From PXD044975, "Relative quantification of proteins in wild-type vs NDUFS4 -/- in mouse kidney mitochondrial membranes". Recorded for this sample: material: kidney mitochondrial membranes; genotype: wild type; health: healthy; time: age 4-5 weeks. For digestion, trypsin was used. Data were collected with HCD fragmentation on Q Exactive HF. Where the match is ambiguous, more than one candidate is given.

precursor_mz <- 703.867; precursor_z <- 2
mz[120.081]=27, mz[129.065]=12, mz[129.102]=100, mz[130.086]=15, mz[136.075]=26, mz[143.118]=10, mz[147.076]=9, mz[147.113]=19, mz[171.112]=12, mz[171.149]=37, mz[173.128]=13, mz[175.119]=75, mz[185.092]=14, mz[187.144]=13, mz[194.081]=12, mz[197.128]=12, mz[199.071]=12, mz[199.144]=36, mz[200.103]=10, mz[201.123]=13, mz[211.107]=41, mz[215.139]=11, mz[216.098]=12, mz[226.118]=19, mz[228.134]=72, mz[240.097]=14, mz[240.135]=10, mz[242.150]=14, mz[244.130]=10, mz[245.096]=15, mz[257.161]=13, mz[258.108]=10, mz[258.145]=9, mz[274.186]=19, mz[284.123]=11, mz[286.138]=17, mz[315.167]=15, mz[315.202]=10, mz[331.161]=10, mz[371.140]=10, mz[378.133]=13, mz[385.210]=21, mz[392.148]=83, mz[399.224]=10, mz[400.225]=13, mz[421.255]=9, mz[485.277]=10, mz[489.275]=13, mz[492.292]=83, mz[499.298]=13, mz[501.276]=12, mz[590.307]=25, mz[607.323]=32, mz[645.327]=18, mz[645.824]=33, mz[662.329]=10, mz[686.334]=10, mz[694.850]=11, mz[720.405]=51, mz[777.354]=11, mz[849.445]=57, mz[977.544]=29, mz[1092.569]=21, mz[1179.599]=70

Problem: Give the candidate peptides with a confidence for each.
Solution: VQSDKEIDAFVR 0.99

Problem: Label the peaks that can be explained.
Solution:
- 120.081: immonium F
- 175.119: y1
- 211.107: b2-NH3
- 216.098: internal QS
- 228.134: b2
- 240.135: internal KE-H2O
- 244.130: internal DK
- 257.161: y2-NH3
- 258.145: internal KE
- 274.186: y2
- 315.167: b3
- 331.161: internal SDK
- 421.255: y3
- 489.275: y8++
- 492.292: y4
- 590.307: y10++
- 607.323: y5
- 645.327: y11-H2O++
- 645.824: y11-NH3++
- 720.405: y6
- 849.445: y7
- 977.544: y8
- 1092.569: y9
- 1179.599: y10

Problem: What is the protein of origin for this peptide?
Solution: Choline dehydrogenase, mitochondrial (Chdh, Q8BJ64), residues 494 to 505.

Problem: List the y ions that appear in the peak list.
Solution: y1, y2, y3, y4, y5, y6, y7, y8, y9 and y10.

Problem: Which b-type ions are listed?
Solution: b2 and b3.